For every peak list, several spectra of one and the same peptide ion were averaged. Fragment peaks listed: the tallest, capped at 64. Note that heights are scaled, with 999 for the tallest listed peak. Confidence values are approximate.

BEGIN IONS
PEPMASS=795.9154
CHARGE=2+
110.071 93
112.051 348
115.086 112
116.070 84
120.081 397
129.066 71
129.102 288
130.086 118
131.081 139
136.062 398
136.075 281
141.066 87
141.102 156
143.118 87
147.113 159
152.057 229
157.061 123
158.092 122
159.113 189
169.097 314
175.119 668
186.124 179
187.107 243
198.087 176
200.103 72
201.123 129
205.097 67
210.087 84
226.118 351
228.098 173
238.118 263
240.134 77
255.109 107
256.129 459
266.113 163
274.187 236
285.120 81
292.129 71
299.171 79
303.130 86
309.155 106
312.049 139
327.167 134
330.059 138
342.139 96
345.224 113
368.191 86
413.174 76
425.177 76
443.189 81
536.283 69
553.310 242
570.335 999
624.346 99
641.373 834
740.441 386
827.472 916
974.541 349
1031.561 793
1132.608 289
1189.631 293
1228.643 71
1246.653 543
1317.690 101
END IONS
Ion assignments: y1+ = 175.119 | y2+ = 274.187 | y3+ = 345.224 | y5+ = 570.335 | y6+ = 641.373 | y7+ = 740.441 | y8+ = 827.472 | y9+ = 974.541 | y10+ = 1031.561 | y11+ = 1132.608 | y12+ = 1189.631 | b2+ = 187.107 | y1-NH3+ = 158.092 | y5-NH3+ = 553.310 | y6-NH3+ = 624.346 | b2-H2O+ = 169.097 | b3-H2O+ = 256.129 | b4-H2O+ = 327.167 | a2+ = 159.113 | internal AG = 129.066 | internal QA = 200.103 | internal GF = 205.097 | internal PQ = 226.118 | internal GFS = 292.129 | internal QAV = 299.171 | internal SSAG = 303.130 | internal APQA = 368.191 | F immonium = 120.081
Likeliest peptide: VSSAGGTGFSVAPQAVR
Conf.: 0.99
Mods: none
Intensity explained: 61%
Cleavages seen: 12 of 16

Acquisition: The material is from Escherichia coli. Fragmentation by HCD.